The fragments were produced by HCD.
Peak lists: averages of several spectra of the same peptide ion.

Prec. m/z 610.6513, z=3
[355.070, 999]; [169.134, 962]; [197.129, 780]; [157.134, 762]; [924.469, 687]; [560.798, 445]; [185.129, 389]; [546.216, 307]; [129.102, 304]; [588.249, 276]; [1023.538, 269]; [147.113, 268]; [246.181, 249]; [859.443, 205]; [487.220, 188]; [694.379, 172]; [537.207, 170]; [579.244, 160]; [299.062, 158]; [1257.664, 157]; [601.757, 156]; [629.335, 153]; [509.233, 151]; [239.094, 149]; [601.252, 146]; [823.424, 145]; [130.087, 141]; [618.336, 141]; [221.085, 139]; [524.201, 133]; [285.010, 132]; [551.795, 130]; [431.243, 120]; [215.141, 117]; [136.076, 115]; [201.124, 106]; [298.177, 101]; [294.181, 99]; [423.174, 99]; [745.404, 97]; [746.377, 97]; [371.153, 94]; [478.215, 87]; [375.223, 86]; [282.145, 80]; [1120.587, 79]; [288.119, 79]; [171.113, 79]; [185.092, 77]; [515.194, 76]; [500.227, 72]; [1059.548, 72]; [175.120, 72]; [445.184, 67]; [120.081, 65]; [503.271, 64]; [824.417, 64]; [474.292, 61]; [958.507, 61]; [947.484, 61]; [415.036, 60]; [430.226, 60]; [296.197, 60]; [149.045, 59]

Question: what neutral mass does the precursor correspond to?
Result 1828.932 Da; calc: (m/z − 1.00728) × 3.

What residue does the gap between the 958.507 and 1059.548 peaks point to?
Between the peaks lies a gap of 101.041, matching threonine (T), for which the residue mass is 101.048.

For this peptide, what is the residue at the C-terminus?
K, that is, lysine.

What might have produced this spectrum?
ALADTTPTTVNGGTVHFK (99%)

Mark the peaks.
120.081 = imm. F, 129.102 = y1-H2O, 130.087 = y1-NH3, 147.113 = y1, 157.134 = a2, 185.129 = b2, 288.119 = internal-ADT, 294.181 = y2, 430.226 = y8++, 431.243 = y3, 629.335 = y12++, 745.404 = y7, 823.424 = y16++, 859.443 = y8, 958.507 = y9, 1059.548 = y10, 1257.664 = y12

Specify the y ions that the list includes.
y1, y2, y3, y7, y8, y9, y10, y12 and y16.

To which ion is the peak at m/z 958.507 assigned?
Assignment for m/z 958.507: y9, i.e. the last 9 residues (VNGGTVHFK), charge 1+.